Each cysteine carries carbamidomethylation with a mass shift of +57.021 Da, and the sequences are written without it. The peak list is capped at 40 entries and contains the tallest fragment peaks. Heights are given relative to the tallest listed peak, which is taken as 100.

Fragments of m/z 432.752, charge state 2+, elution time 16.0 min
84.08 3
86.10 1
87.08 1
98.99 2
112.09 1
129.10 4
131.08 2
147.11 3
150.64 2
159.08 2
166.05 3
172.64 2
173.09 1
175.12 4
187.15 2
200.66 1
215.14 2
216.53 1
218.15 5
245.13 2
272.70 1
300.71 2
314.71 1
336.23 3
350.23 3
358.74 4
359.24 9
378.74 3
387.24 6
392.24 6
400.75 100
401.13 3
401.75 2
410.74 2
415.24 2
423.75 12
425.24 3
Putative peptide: not identified

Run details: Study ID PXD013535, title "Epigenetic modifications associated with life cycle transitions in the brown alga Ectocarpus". Sampled organism(s): Ectocarpus siliculosus. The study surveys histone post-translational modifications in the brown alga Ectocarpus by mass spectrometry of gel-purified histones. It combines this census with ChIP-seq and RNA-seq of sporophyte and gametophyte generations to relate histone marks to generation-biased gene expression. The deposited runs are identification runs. Histones acid-extracted from isolated nuclei, TCA-precipitated, separated on 14% SDS-PAGE; bands excised and digested with trypsin/LysC (or chymotrypsin, ArgC, elastase); nanoLC-MS/MS on Q Exactive HF-X or TripleTOF 6600, Mascot search. The sample: strain: Ec32; material: histones from isolated nuclei; extract: acid-extracted histones, SDS-PAGE gel band, protease digest. The protein sample was treated with trypsin for digestion. The instrument was Q Exactive HF-X, and the fragmentation method was HCD.